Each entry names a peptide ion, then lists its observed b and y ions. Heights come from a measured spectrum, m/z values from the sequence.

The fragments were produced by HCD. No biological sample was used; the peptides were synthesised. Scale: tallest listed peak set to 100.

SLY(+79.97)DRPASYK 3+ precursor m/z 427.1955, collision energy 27
147.113 / 11.0 y1
201.123 / 9.0 b2
310.176 / 4.0 y2
358.144 / 1.0 b5++
361.203 / 7.0 y6++
397.208 / 3.0 y3
418.717 / 8.0 y7++
442.189 / 1.0 b7++
444.153 / 1.0 b3
485.705 / 1.0 b8++
540.232 / 100.0 y8++
565.298 / 4.0 y5
596.774 / 24.0 y9++

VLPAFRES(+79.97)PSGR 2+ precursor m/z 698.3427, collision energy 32
175.119 / 12.0 y1
213.160 / 10.0 b2
232.140 / 6.0 y2
319.172 / 2.0 y3
416.225 / 76.0 y4
508.221 / 2.0 y8++
592.266 / 100.0 y10++
684.419 / 5.0 b6
813.462 / 3.0 b7
980.460 / 3.0 b8
1183.526 / 19.0 y10
1221.566 / 3.0 b11

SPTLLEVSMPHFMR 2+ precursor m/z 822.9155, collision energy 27
175.119 / 5.0 y1
185.092 / 6.0 b2
286.140 / 21.0 b3
306.159 / 8.0 y2
399.224 / 32.0 b4
453.228 / 6.0 y3
512.308 / 26.0 b5
590.287 / 5.0 y4
623.807 / 7.0 y10++
641.350 / 32.0 b6
680.349 / 8.0 y11++
687.340 / 79.0 y5
730.873 / 7.0 y12++
740.419 / 19.0 b7
779.399 / 9.0 y13++
818.380 / 28.0 y6
827.451 / 8.0 b8
905.412 / 87.0 y7
958.491 / 5.0 b9
1004.480 / 65.0 y8
1133.523 / 100.0 y9
1192.603 / 3.0 b11
1246.607 / 71.0 y10
1339.672 / 5.0 b12
1359.691 / 14.0 y11
1460.739 / 9.0 y12
1470.712 / 5.0 b13

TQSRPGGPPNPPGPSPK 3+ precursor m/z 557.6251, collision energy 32
147.113 / 3.0 y1
230.114 / 18.0 b2
244.166 / 10.0 y2
291.666 / 4.0 y6++
317.146 / 1.0 b3
331.198 / 2.0 y3
340.192 / 49.0 y7++
342.675 / 12.0 b7++
391.201 / 36.0 b8++
428.250 / 3.0 y4
439.728 / 10.0 b9++
445.740 / 2.0 y9++
473.247 / 9.0 b4
485.272 / 9.0 y5
494.267 / 12.0 y10++
496.749 / 10.0 b10++
522.777 / 1.0 y11++
545.275 / 2.0 b11++
551.288 / 5.0 y12++
570.299 / 1.0 b5
582.325 / 49.0 y6
599.814 / 4.0 y13++
627.321 / 2.0 b6
677.865 / 2.0 y14++
679.377 / 100.0 y7
684.342 / 75.0 b7
721.381 / 67.0 y15++
781.395 / 5.0 b8
785.410 / 5.0 y16++
793.420 / 12.0 y8
890.473 / 32.0 y9
992.491 / 31.0 b10
1198.621 / 3.0 y13

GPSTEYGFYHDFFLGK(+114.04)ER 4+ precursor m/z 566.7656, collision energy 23
155.081 / 24.0 b2
175.119 / 4.0 y1
242.114 / 11.0 b3
273.653 / 8.0 y3++
302.164 / 25.0 y4++
304.162 / 12.0 y2
343.161 / 2.0 b4
358.706 / 19.0 y5++
432.240 / 2.0 y6++
472.204 / 6.0 b5
505.775 / 2.0 y7++
524.925 / 2.0 y11+++
543.932 / 5.0 y12+++
546.299 / 14.0 y3
563.288 / 2.0 y8++
598.286 / 17.0 y13+++
603.321 / 100.0 y4
627.757 / 3.0 b11++
631.817 / 7.0 y9++
641.300 / 9.0 y14+++
654.300 / 3.0 b16+++
674.983 / 18.0 y15+++
692.289 / 11.0 b7
697.315 / 1.0 b17+++
701.291 / 22.0 b12++
703.994 / 46.0 y16+++
713.349 / 7.0 y10++
716.405 / 17.0 y5
736.345 / 3.0 y17+++
774.825 / 34.0 b13++
786.883 / 3.0 y11++
815.394 / 17.0 y12++
831.367 / 4.0 b14++
839.357 / 1.0 b8
863.473 / 2.0 y6
896.926 / 19.0 y13++
961.447 / 11.0 y14++

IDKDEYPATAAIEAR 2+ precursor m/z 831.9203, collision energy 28
175.119 / 2.0 y1
229.118 / 1.0 b2
246.156 / 7.0 y2
357.213 / 3.0 b3
375.199 / 3.0 y3
472.240 / 11.0 b4
488.283 / 2.0 y4
559.320 / 3.0 y5
601.283 / 12.0 b5
630.357 / 4.0 y6
717.865 / 20.0 y13++
731.405 / 4.0 y7
764.346 / 25.0 b6
775.378 / 9.0 y14++
802.442 / 5.0 y8
899.495 / 100.0 y9
1062.558 / 21.0 y10
1191.600 / 10.0 y11
1288.642 / 1.0 b12
1306.627 / 14.0 y12

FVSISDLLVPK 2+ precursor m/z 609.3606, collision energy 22
244.166 / 38.0 y2
247.144 / 60.0 b2
334.176 / 11.0 b3
343.234 / 10.0 y3
447.260 / 2.0 b4
456.318 / 2.0 y4
486.292 / 3.0 y9++
534.292 / 2.0 b5
535.826 / 2.0 y10++
569.402 / 2.0 y5
684.429 / 5.0 y6
762.403 / 1.0 b7
771.461 / 28.0 y7
875.487 / 4.0 b8
884.545 / 9.0 y8
971.577 / 100.0 y9
974.556 / 7.0 b9
1070.646 / 2.0 y10